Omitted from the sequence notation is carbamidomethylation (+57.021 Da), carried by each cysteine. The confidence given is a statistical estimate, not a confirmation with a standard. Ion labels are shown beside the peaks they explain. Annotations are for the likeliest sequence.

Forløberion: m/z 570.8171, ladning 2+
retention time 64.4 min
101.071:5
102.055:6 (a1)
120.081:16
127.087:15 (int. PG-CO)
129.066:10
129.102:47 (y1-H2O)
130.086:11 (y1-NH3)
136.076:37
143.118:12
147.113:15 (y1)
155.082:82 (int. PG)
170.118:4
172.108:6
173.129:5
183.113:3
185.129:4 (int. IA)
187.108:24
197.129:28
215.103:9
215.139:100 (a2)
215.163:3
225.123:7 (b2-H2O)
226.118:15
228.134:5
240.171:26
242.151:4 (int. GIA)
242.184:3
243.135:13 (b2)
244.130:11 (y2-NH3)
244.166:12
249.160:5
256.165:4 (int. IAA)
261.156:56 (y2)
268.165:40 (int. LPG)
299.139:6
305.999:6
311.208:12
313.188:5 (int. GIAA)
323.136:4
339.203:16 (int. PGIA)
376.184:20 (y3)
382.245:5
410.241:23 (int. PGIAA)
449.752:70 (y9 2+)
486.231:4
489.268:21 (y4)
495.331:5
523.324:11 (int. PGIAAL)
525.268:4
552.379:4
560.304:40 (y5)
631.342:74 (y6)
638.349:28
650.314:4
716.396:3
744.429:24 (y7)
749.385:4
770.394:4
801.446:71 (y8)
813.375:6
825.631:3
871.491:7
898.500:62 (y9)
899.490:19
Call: ELPGIAALDNK
How sure: firm, 99%
Molecular formula: C50H85N13O17 | Precursor mass error: +0.9 ppm | Backbone bonds with an ion: 9 of 10 | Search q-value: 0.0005 | Species: Clostridioides difficile

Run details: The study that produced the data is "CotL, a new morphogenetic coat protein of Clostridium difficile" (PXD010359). The material is from Clostridioides difficile 630. The sample: strain: 630; material: spores; extract: total spore proteins, urea 8 M. The protease here was trypsin. The instrument in this experiment was Q Exactive HF; ions were fragmented by HCD.